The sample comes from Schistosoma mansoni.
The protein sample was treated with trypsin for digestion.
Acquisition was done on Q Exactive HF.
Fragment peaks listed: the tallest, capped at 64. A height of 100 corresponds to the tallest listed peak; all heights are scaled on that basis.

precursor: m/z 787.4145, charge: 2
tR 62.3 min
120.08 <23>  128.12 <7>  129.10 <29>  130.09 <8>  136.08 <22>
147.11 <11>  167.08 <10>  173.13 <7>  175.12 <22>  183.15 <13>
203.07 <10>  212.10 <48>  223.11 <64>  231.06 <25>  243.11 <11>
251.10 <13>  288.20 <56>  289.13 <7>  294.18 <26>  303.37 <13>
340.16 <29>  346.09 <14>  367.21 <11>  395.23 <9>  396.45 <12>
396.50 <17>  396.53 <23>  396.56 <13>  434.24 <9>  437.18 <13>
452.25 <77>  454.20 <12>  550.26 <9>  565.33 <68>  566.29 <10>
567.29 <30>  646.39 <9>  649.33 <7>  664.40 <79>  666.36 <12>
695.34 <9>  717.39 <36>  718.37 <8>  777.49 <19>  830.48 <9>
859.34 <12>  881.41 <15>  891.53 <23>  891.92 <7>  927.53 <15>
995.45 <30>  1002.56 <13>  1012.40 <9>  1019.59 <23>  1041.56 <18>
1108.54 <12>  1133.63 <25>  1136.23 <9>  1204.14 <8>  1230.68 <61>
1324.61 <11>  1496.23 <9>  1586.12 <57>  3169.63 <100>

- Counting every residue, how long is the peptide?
  14 amino acid residues.

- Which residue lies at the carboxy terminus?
  Lysine (K).

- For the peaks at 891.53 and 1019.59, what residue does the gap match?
  The gap is 128.06, which matches glutamine (Q), residue mass 128.06.

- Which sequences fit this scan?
  DDLPNQNIVIGTFK [99%]

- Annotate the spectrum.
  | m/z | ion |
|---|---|
| 129.10 | y1-H2O |
| 130.09 | y1-NH3 |
| 147.11 | y1 |
| 203.07 | a2 |
| 231.06 | b2 |
| 294.18 | y2 |
| 340.16 | PNQ internal |
| 395.23 | y3 |
| 434.24 | y4-H2O |
| 452.25 | y4 |
| 454.20 | PNQN internal |
| 565.33 | y5 |
| 567.29 | PNQNI internal |
| 646.39 | y6-H2O |
| 664.40 | y6 |
| 666.36 | PNQNIV internal |
| 777.49 | y7 |
| 891.53 | y8 |
| 1002.56 | y9-NH3 |
| 1019.59 | y9 |
| 1133.63 | y10 |
| 1230.68 | y11 |
Another precursor seems to contribute: SYTDLNWEYDIR/2 at m/z 787.86, with y1 175.12, b2 251.10, y2 288.20, y4 566.29, y5 695.34, y6 881.41, y7 995.45, y8 1108.54, y10 1324.61